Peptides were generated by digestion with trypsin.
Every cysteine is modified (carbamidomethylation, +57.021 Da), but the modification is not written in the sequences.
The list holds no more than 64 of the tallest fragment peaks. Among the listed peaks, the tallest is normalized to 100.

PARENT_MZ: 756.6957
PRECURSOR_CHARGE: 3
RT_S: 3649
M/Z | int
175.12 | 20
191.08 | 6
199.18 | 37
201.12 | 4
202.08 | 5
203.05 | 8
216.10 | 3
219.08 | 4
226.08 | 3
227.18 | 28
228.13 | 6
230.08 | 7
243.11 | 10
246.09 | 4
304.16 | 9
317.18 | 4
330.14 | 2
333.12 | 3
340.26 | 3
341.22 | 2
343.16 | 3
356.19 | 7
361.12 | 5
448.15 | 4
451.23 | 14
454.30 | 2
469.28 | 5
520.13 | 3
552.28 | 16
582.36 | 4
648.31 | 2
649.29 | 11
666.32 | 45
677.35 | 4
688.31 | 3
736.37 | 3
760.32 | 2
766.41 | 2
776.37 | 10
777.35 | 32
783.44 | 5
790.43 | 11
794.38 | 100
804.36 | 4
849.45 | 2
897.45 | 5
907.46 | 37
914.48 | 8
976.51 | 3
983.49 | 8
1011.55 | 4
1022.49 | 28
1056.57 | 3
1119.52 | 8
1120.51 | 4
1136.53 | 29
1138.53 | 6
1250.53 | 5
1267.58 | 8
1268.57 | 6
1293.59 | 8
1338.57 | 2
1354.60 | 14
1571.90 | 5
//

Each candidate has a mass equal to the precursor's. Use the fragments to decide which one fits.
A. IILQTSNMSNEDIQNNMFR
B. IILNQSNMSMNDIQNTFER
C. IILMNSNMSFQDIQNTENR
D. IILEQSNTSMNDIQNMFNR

(B)

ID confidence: 0.99
Assignments: {"y1": 175.12, "internal MS-CO": 191.08, "a2": 199.18, "internal SN": 202.08, "internal QS": 216.10, "internal MS": 219.08, "b2": 227.18, "internal LN": 228.13, "internal ND": 230.08, "internal NQ": 243.11, "internal NM": 246.09, "y2": 304.16, "internal NQS": 330.14, "internal SNM": 333.12, "b3": 340.26, "internal ILN": 341.22, "internal NDI": 343.16, "internal LNQ": 356.19, "internal MND": 361.12, "internal SMND": 448.15, "y3": 451.23, "b4": 454.30, "internal ILNQ": 469.28, "y4": 552.28, "b5": 582.36, "y5-H2O": 648.31, "y5-NH3": 649.29, "y5": 666.32, "b7-NH3": 766.41, "y6-H2O": 776.37, "y6-NH3": 777.35, "b7": 783.44, "y6": 794.38, "b8-NH3": 897.45, "y7": 907.46, "b8": 914.48, "b9-H2O": 983.49, "y8": 1022.49, "y9": 1136.53, "y10": 1267.58, "y11": 1354.60}